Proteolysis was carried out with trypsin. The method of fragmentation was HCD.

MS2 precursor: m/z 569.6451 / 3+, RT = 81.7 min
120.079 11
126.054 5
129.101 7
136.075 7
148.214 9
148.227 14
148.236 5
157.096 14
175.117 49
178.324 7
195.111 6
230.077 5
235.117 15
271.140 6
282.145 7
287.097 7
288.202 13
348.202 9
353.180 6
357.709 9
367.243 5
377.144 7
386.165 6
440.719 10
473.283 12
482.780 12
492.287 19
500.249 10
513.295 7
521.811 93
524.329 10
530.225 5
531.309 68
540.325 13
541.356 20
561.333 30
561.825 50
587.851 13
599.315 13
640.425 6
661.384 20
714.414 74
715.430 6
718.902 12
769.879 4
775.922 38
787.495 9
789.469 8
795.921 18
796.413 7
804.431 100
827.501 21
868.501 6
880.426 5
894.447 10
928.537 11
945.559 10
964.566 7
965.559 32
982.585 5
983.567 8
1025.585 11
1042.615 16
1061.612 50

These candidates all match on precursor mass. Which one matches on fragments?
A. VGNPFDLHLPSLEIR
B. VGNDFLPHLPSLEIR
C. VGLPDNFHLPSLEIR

Which one? B, VGNDFLPHLPSLEIR. The b and y ion matches total 14 for A, 19 for B and 12 for C.

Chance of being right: 99%
Assigned peaks: 804.431 y14++, 714.414 y6+, 531.309 y9++, 1061.612 y9+, 175.117 y1+, 775.922 y13++, 827.501 y7+, 661.384 y11++, 795.921 y14-NH3++, 235.117 internal PH, 157.096 b2+, 288.202 y2+, 587.851 y10++, 482.780 y8++, 718.902 y12++, 120.079 immonium F, 440.719 b8++, 357.709 y6++, 348.202 internal LPH, 287.097 internal GND, 129.101 a2+, 377.144 internal NDF, 964.566 y8+, 513.295 y4-NH3+, 386.165 b4+, 271.140 b3+, 880.426 b8+, 230.077 internal ND